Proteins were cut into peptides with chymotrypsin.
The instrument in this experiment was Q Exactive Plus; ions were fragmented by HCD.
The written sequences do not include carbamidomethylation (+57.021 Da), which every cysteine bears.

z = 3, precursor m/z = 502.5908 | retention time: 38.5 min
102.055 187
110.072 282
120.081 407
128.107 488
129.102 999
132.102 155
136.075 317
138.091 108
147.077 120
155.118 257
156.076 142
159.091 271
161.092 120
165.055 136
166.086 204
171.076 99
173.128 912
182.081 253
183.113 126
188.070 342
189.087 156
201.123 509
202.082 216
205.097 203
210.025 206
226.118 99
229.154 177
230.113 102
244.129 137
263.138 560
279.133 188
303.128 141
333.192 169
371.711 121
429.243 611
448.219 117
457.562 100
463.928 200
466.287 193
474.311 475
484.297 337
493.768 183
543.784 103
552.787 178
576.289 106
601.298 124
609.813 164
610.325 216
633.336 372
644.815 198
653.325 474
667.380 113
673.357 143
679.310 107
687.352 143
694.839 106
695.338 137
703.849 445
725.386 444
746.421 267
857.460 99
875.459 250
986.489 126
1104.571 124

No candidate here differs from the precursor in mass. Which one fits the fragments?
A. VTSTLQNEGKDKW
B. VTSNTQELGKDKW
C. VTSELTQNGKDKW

B; VTSNTQELGKDKW. b and y ions matched to peaks: 8 for A, 12 for B and 8 for C.

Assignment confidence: 99%
Interpreted peaks: 102.055 -> E immonium, 159.091 -> W immonium, 173.128 -> a2, 183.113 -> b2-H2O, 201.123 -> b2, 205.097 -> y1, 303.128 -> internal TSN, 333.192 -> y2, 429.243 -> internal GKDK, 448.219 -> y3, 543.784 -> y9-H2O 2+, 552.787 -> y9 2+, 601.298 -> y10-NH3 2+, 609.813 -> y10 2+, 633.336 -> y5, 644.815 -> y11-NH3 2+, 653.325 -> y11 2+, 694.839 -> y12-H2O 2+, 695.338 -> y12-NH3 2+, 703.849 -> y12 2+, 746.421 -> y6, 875.459 -> y7, 986.489 -> y8-NH3, 1104.571 -> y9